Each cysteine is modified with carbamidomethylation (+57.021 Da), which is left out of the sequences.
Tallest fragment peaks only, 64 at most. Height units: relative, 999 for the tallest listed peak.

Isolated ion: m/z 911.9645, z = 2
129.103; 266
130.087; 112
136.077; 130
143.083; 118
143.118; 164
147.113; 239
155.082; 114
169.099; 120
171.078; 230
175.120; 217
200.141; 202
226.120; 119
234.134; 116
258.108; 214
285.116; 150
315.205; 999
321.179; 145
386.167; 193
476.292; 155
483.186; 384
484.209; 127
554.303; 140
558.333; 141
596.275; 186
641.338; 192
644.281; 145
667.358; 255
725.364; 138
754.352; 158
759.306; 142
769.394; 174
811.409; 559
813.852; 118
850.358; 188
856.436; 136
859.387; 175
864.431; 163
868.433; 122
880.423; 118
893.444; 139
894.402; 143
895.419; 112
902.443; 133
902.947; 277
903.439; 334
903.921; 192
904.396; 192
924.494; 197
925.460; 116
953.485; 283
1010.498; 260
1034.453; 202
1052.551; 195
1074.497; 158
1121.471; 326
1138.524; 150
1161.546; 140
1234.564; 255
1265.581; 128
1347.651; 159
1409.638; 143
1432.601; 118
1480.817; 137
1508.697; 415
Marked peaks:
- 147.113: y1
- 315.205: y3
- 558.333: y6
- 1074.497: y11
- 1161.546: y12
- 200.141: b2
- 476.292: b4
- 864.431: b7
- 1265.581: b11
- 1409.638: b13
- 1508.697: b14
- 129.103: y1-H2O
- 130.087: y1-NH3
- 902.947: p-H2O^2
- 903.439: p-NH3^2
- 136.077: Imm-Y
Best hit: GK[Methyl]LYWSDQGTDSGVPAK
Estimated confidence: 80%

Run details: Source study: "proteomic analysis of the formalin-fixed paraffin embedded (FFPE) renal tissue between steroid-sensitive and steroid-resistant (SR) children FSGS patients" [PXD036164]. The specimen is from Homo sapiens. Digestion of the proteins employed trypsin. Acquired on Q Exactive HF with HCD.